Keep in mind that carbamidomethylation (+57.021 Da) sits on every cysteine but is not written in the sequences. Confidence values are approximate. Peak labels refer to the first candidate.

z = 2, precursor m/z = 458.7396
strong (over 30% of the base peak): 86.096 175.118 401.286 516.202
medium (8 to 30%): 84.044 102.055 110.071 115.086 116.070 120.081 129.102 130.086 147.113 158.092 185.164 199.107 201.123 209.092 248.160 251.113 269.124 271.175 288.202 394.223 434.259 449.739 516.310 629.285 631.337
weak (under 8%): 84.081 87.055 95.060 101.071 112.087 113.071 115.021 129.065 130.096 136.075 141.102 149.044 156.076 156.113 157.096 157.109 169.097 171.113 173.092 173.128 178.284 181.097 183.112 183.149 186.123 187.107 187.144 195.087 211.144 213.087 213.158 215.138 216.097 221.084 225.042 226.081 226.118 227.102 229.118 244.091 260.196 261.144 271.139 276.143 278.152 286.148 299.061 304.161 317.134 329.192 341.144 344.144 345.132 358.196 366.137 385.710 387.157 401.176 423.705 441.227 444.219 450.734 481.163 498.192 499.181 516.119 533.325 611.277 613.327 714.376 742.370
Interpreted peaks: {"175.118": "y(1) +R", "288.202": "y(2) +I", "401.286": "y(3) +L", "394.223": "y(6)++ +QEE", "387.157": "b(3) +EQE", "516.202": "b(4) +E", "629.285": "b(5) +L", "742.370": "b(6) +I", "157.109": "y(1)-H2O", "158.092": "y(1)-NH3", "271.175": "y(2)-NH3", "385.710": "y(6)-NH3++", "498.192": "b(4)-H2O", "499.181": "b(4)-NH3", "611.277": "b(5)-H2O", "102.055": "a(1)", "714.376": "a(6)", "449.739": "p-H2O++", "84.044": "imm E-H2O", "86.096": "imm L/I", "101.071": "imm Q", "112.087": "imm R-NH3"}
Candidate: EQEELIR
Est. probability: 35%
Precursor neutral mass: 915.465 Da

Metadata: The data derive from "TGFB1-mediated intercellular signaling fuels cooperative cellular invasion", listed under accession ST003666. The analysed material came from Homo sapiens. Peptides were generated by digestion with trypsin. How were the spectra acquired? On Thermo Orbitrap Fusion Lumos Tribrid, using HCD.